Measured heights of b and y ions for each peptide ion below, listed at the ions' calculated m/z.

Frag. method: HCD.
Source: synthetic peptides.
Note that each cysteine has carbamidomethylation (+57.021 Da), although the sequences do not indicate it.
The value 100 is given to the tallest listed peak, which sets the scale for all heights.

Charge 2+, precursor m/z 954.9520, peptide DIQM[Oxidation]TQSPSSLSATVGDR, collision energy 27
  m=175.119;h=7 y1
  m=229.118;h=7 b2
  m=290.146;h=3 y2
  m=347.167;h=37 y3
  m=357.177;h=21 b3
  m=446.236;h=12 y4
  m=504.212;h=23 b4
  m=545.280;h=1 y11++
  m=547.283;h=16 y5
  m=605.260;h=14 b5
  m=618.321;h=12 y6
  m=705.353;h=29 y7
  m=733.319;h=7 b6
  m=776.867;h=5 y15++
  m=818.437;h=7 y8
  m=820.351;h=22 b7
  m=840.896;h=13 y16++
  m=905.469;h=9 y9
  m=992.501;h=5 y10
  m=1004.435;h=1 b9
  m=1089.553;h=100 y11
  m=1176.585;h=61 y12
  m=1204.551;h=3 b11
  m=1291.583;h=1 b12
  m=1304.644;h=22 y13
  m=1405.692;h=24 y14
  m=1552.727;h=8 y15

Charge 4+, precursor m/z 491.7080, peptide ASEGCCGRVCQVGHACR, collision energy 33
  m=159.076;h=26 b2
  m=175.119;h=11 y1
  m=272.126;h=22 y4++
  m=300.637;h=14 y5++
  m=335.150;h=7 y2
  m=350.171;h=8 y6++
  m=406.187;h=32 y3
  m=414.201;h=2 y7++
  m=433.877;h=13 y11+++
  m=487.220;h=22 y12+++
  m=494.216;h=4 y8++
  m=540.564;h=18 y13+++
  m=543.246;h=27 y4
  m=543.750;h=2 y9++
  m=559.571;h=71 y14+++
  m=597.238;h=17 b16+++
  m=600.267;h=100 y5
  m=602.585;h=12 y15+++
  m=621.801;h=5 y10++
  m=631.596;h=10 y16+++
  m=650.312;h=37 y11++
  m=699.336;h=29 y6
  m=730.327;h=78 y12++
  m=810.342;h=21 y13++
  m=827.394;h=14 y7
  m=838.853;h=71 y14++
  m=903.374;h=4 y15++
  m=987.425;h=7 y8

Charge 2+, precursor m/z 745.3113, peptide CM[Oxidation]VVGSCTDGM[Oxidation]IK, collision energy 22
  m=147.113;h=6 y1
  m=260.197;h=3 y2
  m=308.073;h=40 b2
  m=407.142;h=57 b3
  m=464.254;h=9 y4
  m=506.210;h=57 b4
  m=563.232;h=8 b5
  m=650.264;h=2 b6
  m=680.328;h=6 y6
  m=840.359;h=12 y7
  m=911.342;h=2 b8
  m=927.391;h=17 y8
  m=984.412;h=100 y9
  m=1026.369;h=2 b9
  m=1083.481;h=50 y10
  m=1182.549;h=33 y11

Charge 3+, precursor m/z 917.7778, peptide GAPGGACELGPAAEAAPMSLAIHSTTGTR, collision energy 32
  m=129.066;h=5 b2
  m=175.119;h=19 y1
  m=226.119;h=25 b3
  m=283.140;h=33 b4
  m=333.188;h=5 y3
  m=340.162;h=8 b5
  m=380.191;h=27 y7++
  m=411.199;h=23 b6
  m=434.236;h=6 y4
  m=436.733;h=7 y8++
  m=472.251;h=11 y9++
  m=528.793;h=3 y10++
  m=535.283;h=12 y5
  m=571.229;h=5 b7
  m=572.309;h=14 y11++
  m=622.315;h=47 y6
  m=637.830;h=4 y12++
  m=686.356;h=77 y13++
  m=700.272;h=7 b8
  m=721.875;h=12 y14++
  m=757.393;h=13 y15++
  m=759.374;h=73 y7
  m=813.356;h=20 b9
  m=821.914;h=4 y16++
  m=857.433;h=11 y17++
  m=870.377;h=12 b10
  m=872.458;h=39 y8
  m=941.478;h=24 y19++
  m=943.496;h=45 y9
  m=969.989;h=32 y20++
  m=1026.531;h=8 y21++
  m=1038.467;h=4 b12
  m=1056.580;h=15 y10
  m=1091.052;h=4 y22++
  m=1109.504;h=4 b13
  m=1143.612;h=25 y11
  m=1171.067;h=8 y23++
  m=1206.586;h=4 y24++
  m=1235.097;h=8 y25++
  m=1238.583;h=3 b27++
  m=1263.607;h=4 y26++
  m=1274.652;h=11 y12
  m=1309.584;h=3 b15
  m=1312.134;h=3 y27++
  m=1371.705;h=100 y13
  m=1380.621;h=9 b16
  m=1442.742;h=17 y14
  m=1513.779;h=11 y15
  m=1642.822;h=7 y16

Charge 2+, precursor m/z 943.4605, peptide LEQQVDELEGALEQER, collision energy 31
  m=175.119;h=39 y1
  m=243.134;h=27 b2
  m=304.162;h=9 y2
  m=371.193;h=26 b3
  m=432.220;h=23 y3
  m=499.251;h=18 b4
  m=561.263;h=18 y4
  m=598.320;h=9 b5
  m=674.347;h=25 y5
  m=745.384;h=12 y6
  m=802.405;h=70 y7
  m=842.389;h=8 b7
  m=931.448;h=67 y8
  m=1044.532;h=42 y9
  m=1173.575;h=33 y10
  m=1288.602;h=100 y11
  m=1387.670;h=49 y12
  m=1515.729;h=15 y13

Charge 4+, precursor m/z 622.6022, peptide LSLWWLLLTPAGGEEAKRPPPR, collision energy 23
  m=201.123;h=6 b2
  m=314.207;h=1 b3
  m=454.581;h=69 y13+++
  m=488.264;h=16 y14+++
  m=500.287;h=4 b4
  m=525.958;h=5 y15+++
  m=540.301;h=4 y9++
  m=563.653;h=6 y16+++
  m=568.812;h=2 y10++
  m=597.323;h=9 y11++
  m=601.348;h=8 y17+++
  m=632.841;h=7 y12++
  m=663.374;h=13 y18+++
  m=681.368;h=100 y13++
  m=686.366;h=4 b5
  m=725.401;h=13 y19+++
  m=731.892;h=22 y14++
  m=763.095;h=6 y20+++
  m=788.434;h=11 y15++
  m=792.106;h=4 y21+++
  m=799.450;h=6 b6
  m=844.976;h=5 y16++
  m=901.518;h=3 y17++
  m=912.534;h=10 b7
  m=1025.618;h=6 b8
  m=1126.666;h=3 b9

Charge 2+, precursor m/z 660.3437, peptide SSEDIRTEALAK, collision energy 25
  m=147.113;h=49 y1
  m=175.071;h=6 b2
  m=218.150;h=60 y2
  m=331.234;h=11 y3
  m=402.271;h=26 y4
  m=419.141;h=12 b4
  m=451.277;h=100 y8++
  m=495.230;h=20 b9++
  m=508.790;h=21 y9++
  m=551.772;h=13 b10++
  m=573.312;h=11 y10++
  m=587.291;h=6 b11++
  m=616.828;h=11 y11++
  m=688.326;h=5 b6
  m=788.462;h=7 y7
  m=901.547;h=12 y8
  m=918.416;h=30 b8
  m=989.453;h=44 b9
  m=1016.573;h=3 y9
  m=1102.537;h=82 b10
  m=1173.575;h=87 b11

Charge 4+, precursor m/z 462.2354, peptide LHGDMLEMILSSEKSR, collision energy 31
  m=175.119;h=7 y1
  m=251.150;h=18 b2
  m=262.151;h=6 y2
  m=303.664;h=6 y5++
  m=308.172;h=3 b3
  m=347.180;h=34 y6++
  m=350.859;h=1 y9+++
  m=390.246;h=12 y3
  m=403.722;h=60 y7++
  m=423.199;h=26 b4
  m=460.264;h=33 y8++
  m=519.289;h=9 y4
  m=525.784;h=31 y9++
  m=554.239;h=71 b5
  m=590.306;h=16 y10++
  m=606.321;h=32 y5
  m=646.848;h=1 y11++
  m=667.323;h=32 b6
  m=693.353;h=100 y6
  m=796.366;h=21 b7
  m=806.437;h=75 y7
  m=919.521;h=14 y8
  m=927.406;h=6 b8

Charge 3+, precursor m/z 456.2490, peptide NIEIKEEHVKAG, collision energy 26
  m=138.089;h=1 y3++
  m=147.076;h=3 y2
  m=228.134;h=16 b2
  m=256.153;h=3 y5++
  m=275.171;h=14 y3
  m=320.674;h=4 y6++
  m=357.177;h=5 b3
  m=374.240;h=6 y4
  m=385.196;h=2 y7++
  m=449.243;h=16 y8++
  m=505.785;h=28 y9++
  m=511.299;h=5 y5
  m=570.306;h=100 y10++
  m=626.848;h=15 y11++
  m=640.341;h=4 y6
  m=727.398;h=1 b6
  m=769.384;h=7 y7
  m=897.479;h=6 y8

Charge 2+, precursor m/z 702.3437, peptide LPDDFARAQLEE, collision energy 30
  m=148.060;h=16 y1
  m=211.144;h=17 b2
  m=277.103;h=13 y2
  m=326.171;h=10 b3
  m=390.187;h=10 y3
  m=441.198;h=12 b4
  m=507.754;h=37 b9++
  m=564.296;h=14 b10++
  m=628.817;h=34 b11++
  m=645.802;h=100 y11++
  m=745.384;h=13 y6
  m=816.421;h=28 y7
  m=886.442;h=9 b8
  m=963.489;h=28 y8
  m=1014.500;h=38 b9
  m=1078.516;h=17 y9
  m=1127.584;h=18 b10
  m=1193.543;h=51 y10
  m=1256.627;h=7 b11
  m=1290.596;h=31 y11

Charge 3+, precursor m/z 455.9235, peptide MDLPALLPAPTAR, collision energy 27
  m=175.119;h=6 y1
  m=247.075;h=7 b2
  m=306.677;h=45 y6++
  m=347.204;h=1 y3
  m=360.159;h=6 b3
  m=363.219;h=2 y7++
  m=444.257;h=47 y4
  m=457.212;h=2 b4
  m=503.806;h=1 y10++
  m=515.294;h=16 y5
  m=528.249;h=29 b5
  m=612.346;h=100 y6
  m=641.333;h=32 b6
  m=725.430;h=2 y7
  m=754.417;h=6 b7

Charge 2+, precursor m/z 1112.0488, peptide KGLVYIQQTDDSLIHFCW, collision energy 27
  m=205.097;h=4 y1
  m=299.208;h=10 b3
  m=365.128;h=20 y2
  m=398.276;h=44 b4
  m=512.196;h=15 y3
  m=561.340;h=29 b5
  m=649.255;h=100 y4
  m=674.424;h=47 b6
  m=674.841;h=7 b12++
  m=731.383;h=5 b13++
  m=762.339;h=19 y5
  m=787.925;h=3 b14++
  m=802.482;h=21 b7
  m=856.454;h=94 b15++
  m=875.423;h=6 y6
  m=913.414;h=2 y14++
  m=929.989;h=78 b16++
  m=962.455;h=21 y7
  m=1010.004;h=80 b17++
  m=1019.491;h=5 y16++
  m=1031.588;h=4 b9
  m=1048.001;h=4 y17++
  m=1077.482;h=13 y8
  m=1146.615;h=11 b10
  m=1192.509;h=10 y9
  m=1261.642;h=12 b11
  m=1293.557;h=10 y10
  m=1348.674;h=4 b12
  m=1421.615;h=6 y11
  m=1461.758;h=9 b13
  m=1549.674;h=5 y12
  m=1574.842;h=12 b14

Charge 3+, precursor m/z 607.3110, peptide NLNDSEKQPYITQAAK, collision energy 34
  m=147.113;h=19 y1
  m=218.150;h=16 y2
  m=228.134;h=27 b2
  m=289.187;h=18 y3
  m=342.177;h=6 b3
  m=417.246;h=13 y4
  m=446.250;h=19 y8++
  m=465.220;h=1 b8++
  m=518.293;h=50 y5
  m=574.327;h=5 y10++
  m=631.377;h=44 y6
  m=673.279;h=3 b6
  m=682.364;h=7 y12++
  m=739.878;h=6 y13++
  m=794.441;h=19 y7
  m=796.899;h=24 y14++
  m=801.374;h=4 b7
  m=853.441;h=3 y15++
  m=891.493;h=100 y8
  m=929.432;h=12 b8
  m=1019.552;h=11 y9
  m=1026.485;h=1 b9
  m=1147.647;h=5 y10
  m=1276.690;h=2 y11

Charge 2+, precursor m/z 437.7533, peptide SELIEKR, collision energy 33
  m=175.119;h=47 y1
  m=217.082;h=76 b2
  m=273.174;h=5 y4++
  m=303.214;h=43 y2
  m=329.716;h=23 y5++
  m=330.166;h=15 b3
  m=394.237;h=3 y6++
  m=432.257;h=57 y3
  m=545.341;h=83 y4
  m=658.425;h=100 y5
  m=787.467;h=5 y6